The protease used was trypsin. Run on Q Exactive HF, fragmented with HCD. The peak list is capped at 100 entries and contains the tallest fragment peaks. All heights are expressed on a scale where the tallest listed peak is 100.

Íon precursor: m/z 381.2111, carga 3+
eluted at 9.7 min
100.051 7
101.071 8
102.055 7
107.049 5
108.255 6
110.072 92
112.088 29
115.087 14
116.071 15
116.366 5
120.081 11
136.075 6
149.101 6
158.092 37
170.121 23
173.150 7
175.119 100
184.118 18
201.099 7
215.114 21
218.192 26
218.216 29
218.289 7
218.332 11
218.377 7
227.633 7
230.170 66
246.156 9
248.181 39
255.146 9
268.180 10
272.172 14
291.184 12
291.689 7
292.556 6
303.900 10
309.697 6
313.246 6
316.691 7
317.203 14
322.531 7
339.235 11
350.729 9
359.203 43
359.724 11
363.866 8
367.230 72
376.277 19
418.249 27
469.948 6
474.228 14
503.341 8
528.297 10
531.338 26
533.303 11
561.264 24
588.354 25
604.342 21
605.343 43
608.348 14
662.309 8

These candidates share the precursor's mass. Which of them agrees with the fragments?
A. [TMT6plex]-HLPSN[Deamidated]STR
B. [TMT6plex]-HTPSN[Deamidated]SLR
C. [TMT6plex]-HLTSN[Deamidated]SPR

Select C ([TMT6plex]-HLTSN[Deamidated]SPR).

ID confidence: high
Fragment annotation: y1 (175.119) | y2 (272.172) | y3 (359.203) | y4 (474.228) | y5 (561.264) | y6 (662.309) | b1 (367.230) | b1^2 (184.118) | b3^2 (291.184) | y1-NH3 (158.092) | y2-NH3 (255.146) | a1 (339.235) | Imm-H (110.072) | Imm-R-NH3 (112.088) | whole tag (230.170)